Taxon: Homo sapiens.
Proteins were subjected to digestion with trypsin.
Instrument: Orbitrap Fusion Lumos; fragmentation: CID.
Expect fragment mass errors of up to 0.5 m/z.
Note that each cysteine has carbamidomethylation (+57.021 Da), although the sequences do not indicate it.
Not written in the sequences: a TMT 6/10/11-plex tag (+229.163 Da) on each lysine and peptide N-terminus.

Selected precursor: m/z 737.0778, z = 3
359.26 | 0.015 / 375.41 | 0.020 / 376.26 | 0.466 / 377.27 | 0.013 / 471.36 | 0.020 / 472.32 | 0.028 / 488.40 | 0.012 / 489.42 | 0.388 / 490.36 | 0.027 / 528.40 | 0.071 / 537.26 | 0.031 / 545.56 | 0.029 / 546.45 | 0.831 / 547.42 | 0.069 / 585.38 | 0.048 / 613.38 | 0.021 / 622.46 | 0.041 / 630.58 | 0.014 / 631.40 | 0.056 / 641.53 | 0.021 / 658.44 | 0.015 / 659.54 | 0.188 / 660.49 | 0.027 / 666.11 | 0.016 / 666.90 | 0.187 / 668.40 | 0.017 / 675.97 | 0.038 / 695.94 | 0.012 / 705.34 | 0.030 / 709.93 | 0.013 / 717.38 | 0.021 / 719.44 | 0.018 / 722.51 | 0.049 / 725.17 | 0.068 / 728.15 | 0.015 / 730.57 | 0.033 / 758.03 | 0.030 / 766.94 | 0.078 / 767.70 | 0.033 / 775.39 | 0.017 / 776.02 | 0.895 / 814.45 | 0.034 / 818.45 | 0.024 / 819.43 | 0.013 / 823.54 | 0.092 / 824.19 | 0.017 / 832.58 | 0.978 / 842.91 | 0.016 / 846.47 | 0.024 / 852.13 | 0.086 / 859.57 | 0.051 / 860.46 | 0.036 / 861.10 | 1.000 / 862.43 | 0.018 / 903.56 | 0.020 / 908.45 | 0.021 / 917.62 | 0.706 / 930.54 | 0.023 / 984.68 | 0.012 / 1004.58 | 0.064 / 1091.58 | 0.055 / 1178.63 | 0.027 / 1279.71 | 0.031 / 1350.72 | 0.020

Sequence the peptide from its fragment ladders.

The precursor has m/z 737.0778 and charge 3+, which gives a neutral mass of 2208.212 Da.

Beginning at water plus a proton (19.018), read the y ions from the C-terminus:
y1 376.26: +357.24 = K(+229.16)
y2 489.42: +113.16 = L/I
y3 546.45: +57.03 = G
y4 659.54: +113.09 = L/I
y5 730.57: +71.03 = A
y6 859.57: +129.00 = E
y7 930.54: +70.97 = A
The gap from the last y ion to the whole peptide (MH+) is 1278.68, which corresponds to unidentified residues

In the b series, reading runs from the N-terminus and begins at a proton (1.007):
b 585.38: +584.37 = unidentified residues
b 846.47: +261.09 = possibly C(+57.02) + T, or F + N, or M(+15.99) + N (order not shown)
b 903.56: +57.09 = G
b 1004.58: +101.02 = T
b 1091.58: +87.00 = S
b 1178.63: +87.05 = S
b 1279.71: +101.08 = T
b 1350.72: +71.01 = A

The steps fix (584.37 Da)(261.09 Da)GTSSTAEALGLK, where a mass stands for residues that they leave open. I and L are not distinguished.

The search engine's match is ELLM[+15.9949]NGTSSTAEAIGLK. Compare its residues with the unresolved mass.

584.37 Da is [+229.1629]-ELL, whose residues add up to 584.374.
261.09 Da is M[+15.9949]N, whose residues add up to 261.078.
Its calculated mass is 2208.208 Da, and the precursor gives 2208.212.

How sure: firm, 99%
Assignments:
376.26 y1
377.27 y1 iso1
489.42 y2
490.36 y2 iso1
528.40 y3-H2O
546.45 y3
547.42 y3 iso1
585.38 b3
631.40 b10-H2O(2+)
641.53 y4-H2O
659.54 y4
660.49 y4 iso1
666.90 b11-H2O(2+)
675.97 b11(2+)
730.57 y5
766.94 b13-H2O(2+)
776.02 b13(2+)
818.45 a5
823.54 b14-H2O(2+)
832.58 b14(2+)
846.47 b5
852.13 b15-H2O(2+)
859.57 y6
861.10 b15(2+)
903.56 b6
917.62 b16(2+)
930.54 y7
1004.58 b7
1091.58 b8
1178.63 b9
1279.71 b10
1350.72 b11